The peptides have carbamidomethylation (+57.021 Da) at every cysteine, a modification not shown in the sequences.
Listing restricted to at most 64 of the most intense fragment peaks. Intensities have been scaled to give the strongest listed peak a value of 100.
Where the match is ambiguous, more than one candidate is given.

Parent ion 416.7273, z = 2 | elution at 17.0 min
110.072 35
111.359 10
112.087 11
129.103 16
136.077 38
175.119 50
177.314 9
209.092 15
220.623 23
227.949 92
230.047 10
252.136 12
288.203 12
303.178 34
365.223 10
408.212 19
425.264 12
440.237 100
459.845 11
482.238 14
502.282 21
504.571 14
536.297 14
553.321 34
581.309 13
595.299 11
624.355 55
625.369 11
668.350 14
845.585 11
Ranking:
- (pyro)-QPALHQR 99%
Mods: cyclisation to pyroglutamate on the N-terminus
Formula: C36H57N13O10
Calculated mass: 831.4351 Da
Precursor error: +5.9 ppm
Explained intensity: 52%
Bond coverage: 5 of 6
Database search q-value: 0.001
Measured neutral mass: 831.440 Da
Order taken from the database: Q1-P2
Fragment ions: 440.24 is y3; 624.36 is y5; 175.12 is y1; 110.07 is imm. H; 553.32 is y4; 303.18 is y2; 408.21 is precursor-NH3 2+; 209.09 is b2; 536.30 is y4-NH3; 252.14 is a3; 112.09 is imm. R-NH3

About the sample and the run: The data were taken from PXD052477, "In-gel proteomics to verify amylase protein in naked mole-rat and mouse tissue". Species in the dataset: Mus musculus and Heterocephalus glaber. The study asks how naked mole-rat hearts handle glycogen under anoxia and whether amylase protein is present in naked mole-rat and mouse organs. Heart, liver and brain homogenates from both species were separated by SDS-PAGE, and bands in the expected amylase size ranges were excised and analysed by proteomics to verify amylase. Conditions of this sample: extract: in-gel tryptic digest. Proteins were subjected to digestion with trypsin. Tandem mass spectra were obtained on Orbitrap Exploris 480 by means of HCD fragmentation.